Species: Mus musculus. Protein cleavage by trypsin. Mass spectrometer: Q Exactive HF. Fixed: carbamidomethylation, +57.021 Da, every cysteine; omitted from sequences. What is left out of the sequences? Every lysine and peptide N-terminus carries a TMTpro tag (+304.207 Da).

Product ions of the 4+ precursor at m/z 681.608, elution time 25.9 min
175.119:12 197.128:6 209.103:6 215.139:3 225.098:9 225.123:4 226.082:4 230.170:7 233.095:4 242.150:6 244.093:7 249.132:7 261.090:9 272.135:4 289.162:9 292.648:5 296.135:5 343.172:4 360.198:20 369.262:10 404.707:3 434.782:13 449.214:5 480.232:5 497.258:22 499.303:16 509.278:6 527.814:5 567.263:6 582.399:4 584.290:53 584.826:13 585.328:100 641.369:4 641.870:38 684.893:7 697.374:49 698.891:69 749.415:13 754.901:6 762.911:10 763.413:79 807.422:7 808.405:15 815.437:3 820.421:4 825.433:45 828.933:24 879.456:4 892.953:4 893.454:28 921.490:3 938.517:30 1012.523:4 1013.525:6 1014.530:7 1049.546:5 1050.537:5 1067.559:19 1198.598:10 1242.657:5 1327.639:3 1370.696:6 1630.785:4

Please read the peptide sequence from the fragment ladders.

Charge 4+ and m/z 681.608 put the neutral mass of the precursor at 2722.403 Da.

y series, reading in from the C-terminus, initial value water plus a proton (19.018):
y1 175.119: +156.101 = R
y2 289.162: +114.043 = N
y3 360.198: +71.036 = A
y4 497.258: +137.060 = H
y5 584.290: +87.032 = S
y6 697.374: +113.084 = L/I
y7 825.433: +128.059 = Q
y8 938.517: +113.084 = L/I
y9 1067.559: +129.042 = E
y10 1198.598: +131.039 = M
y11 1327.639: +129.041 = E
Mass difference, last y ion to MH+: 1395.77 = unidentified residues

These steps get as far as (1395.77 Da)EMELQLSHANR, leaving the gaps open. Leu and Ile weigh the same, so both are written L.

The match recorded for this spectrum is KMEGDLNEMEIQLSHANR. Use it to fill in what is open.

1395.77 Da is (+304.21)-K(+304.21)MEGDLN, whose residues add up to 1395.768.
Total: 2722.403 Da calculated, 2722.403 Da from the precursor.

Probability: 0.99
Marked peaks: 585.33 = b5^2, 763.41 = b8^2, 698.89 = b7^2, 584.29 = y5, 697.37 = y6, 825.43 = y7, 641.87 = b6^2, 938.52 = y8, 893.45 = b10^2, 828.93 = b9^2, 497.26 = y4, 360.20 = y3, 1067.56 = y9, 499.30 = b3^2, 808.41 = y7-NH3, 434.78 = b2^2, 175.12 = y1, 1198.60 = y10, 369.26 = b1^2, 289.16 = y2, 225.10 = int SH, 261.09 = int ME, 807.42 = y7-H2O, 249.13 = y4^2, 244.09 = int NE, 754.90 = b8-NH3^2, 209.10 = int HA, 242.15 = int IQ, 567.26 = y5-NH3, 1050.54 = y9-NH3, 527.81 = b4^2, 480.23 = y4-NH3, 1049.55 = y9-H2O, 292.65 = y5^2, 296.14 = int SHA, 272.14 = y2-NH3, 233.10 = int ME-CO, 343.17 = y3-NH3, 820.42 = b9-NH3^2, 226.08 = int NE-H2O, 921.49 = y8-NH3, 404.71 = y7-NH3^2, 1327.64 = y11